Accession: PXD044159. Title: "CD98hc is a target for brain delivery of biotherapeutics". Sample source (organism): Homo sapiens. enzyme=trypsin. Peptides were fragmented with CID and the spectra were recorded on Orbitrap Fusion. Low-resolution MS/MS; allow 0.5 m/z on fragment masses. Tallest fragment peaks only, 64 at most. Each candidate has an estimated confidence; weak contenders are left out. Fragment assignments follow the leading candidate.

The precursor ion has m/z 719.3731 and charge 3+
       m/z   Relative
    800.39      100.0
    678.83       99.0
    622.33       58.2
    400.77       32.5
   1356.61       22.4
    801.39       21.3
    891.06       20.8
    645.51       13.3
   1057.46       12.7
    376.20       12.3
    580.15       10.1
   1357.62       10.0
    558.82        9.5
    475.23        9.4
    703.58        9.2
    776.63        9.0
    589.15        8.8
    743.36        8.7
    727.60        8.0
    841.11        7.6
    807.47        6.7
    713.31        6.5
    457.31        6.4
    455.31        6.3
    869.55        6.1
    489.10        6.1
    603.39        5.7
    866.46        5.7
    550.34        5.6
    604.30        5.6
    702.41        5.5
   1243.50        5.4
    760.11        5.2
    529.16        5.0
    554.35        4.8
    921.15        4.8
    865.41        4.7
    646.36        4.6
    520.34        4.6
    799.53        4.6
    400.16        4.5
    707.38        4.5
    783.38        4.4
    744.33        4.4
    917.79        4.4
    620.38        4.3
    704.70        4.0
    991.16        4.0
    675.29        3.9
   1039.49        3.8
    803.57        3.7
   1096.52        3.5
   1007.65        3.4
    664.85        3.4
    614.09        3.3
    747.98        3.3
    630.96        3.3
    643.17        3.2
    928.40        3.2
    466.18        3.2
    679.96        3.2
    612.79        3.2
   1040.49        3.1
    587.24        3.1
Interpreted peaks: 400.77 [y6++ or b6++] | 520.34 [y9++] | 550.34 [y4+] | 558.82 [b9++] | 612.79 [y11++] | 760.11 [b13++] | 800.39 [y6+] | 801.39 [y6+ iso1] | 803.57 [b14++] | 991.16 [b17++] | 1039.49 [y9+] | 1040.49 [y9+ iso1] | 1096.52 [y10+]
ID: (tmt)-TIVADAMQGPAAYSDLFR as its M+1 isotope
Match confidence: 0.35
Other possibilities: none in contention
Neutral mass: 2155.097 Da (M+1 peak)